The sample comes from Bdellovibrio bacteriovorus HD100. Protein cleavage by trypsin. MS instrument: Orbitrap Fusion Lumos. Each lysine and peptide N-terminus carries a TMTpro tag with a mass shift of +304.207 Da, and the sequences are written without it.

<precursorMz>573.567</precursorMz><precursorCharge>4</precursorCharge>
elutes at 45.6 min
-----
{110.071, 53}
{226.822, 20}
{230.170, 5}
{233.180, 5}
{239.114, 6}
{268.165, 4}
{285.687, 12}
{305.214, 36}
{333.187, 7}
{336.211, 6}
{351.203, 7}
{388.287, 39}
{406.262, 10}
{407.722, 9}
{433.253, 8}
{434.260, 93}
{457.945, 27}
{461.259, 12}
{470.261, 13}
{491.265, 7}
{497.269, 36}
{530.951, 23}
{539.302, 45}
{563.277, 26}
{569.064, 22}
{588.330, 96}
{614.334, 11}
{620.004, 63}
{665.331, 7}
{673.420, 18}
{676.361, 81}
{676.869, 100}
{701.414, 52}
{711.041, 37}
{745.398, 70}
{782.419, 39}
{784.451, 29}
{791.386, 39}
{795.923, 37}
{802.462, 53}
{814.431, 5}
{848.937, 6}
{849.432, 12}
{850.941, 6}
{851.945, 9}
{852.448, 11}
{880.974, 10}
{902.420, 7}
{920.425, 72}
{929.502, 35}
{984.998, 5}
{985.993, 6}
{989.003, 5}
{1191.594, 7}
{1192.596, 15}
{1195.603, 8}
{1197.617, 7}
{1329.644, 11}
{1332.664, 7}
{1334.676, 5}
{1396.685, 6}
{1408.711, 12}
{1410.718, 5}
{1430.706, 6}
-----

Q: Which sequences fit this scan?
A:
#1 EPGLTHKEDLETGTR - 0.99

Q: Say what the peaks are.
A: 110.07 (imm. H) | 239.11 (int(TH)) | 268.17 (int(PGL)) | 305.21 (intact tag) | 333.19 (y3) | 406.26 (a1) | 434.26 (b1) | 457.95 (b7+++) | 461.26 (b6-H2O++) | 470.26 (b6++) | 497.27 (y10+++) | 530.95 (y11+++) | 539.30 (b9+++) | 563.28 (y5) | 569.06 (parent-H2O++++) | 588.33 (b3) | 620.00 (b11+++) | 673.42 (a4) | 676.36 (y6) | 676.87 (y9++) | 701.41 (b4) | 745.40 (y10++) | 784.45 (b5-H2O) | 791.39 (y7) | 795.92 (y11++) | 802.46 (b5) | 814.43 (int(HKED)) | 880.97 (y13++) | 902.42 (y8-H2O) | 920.43 (y8)

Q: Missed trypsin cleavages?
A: missed=1; after K7.

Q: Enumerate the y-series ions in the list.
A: y3, y5, y6, y7, y8, y9, y10, y11 and y13.

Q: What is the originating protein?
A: Dihydroorotase (pyrC, Q6MJT0), residues 74 to 88.

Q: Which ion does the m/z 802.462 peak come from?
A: That's b5 at m/z 802.462, in other words the first 5 residues (EPGLT), charge 1+.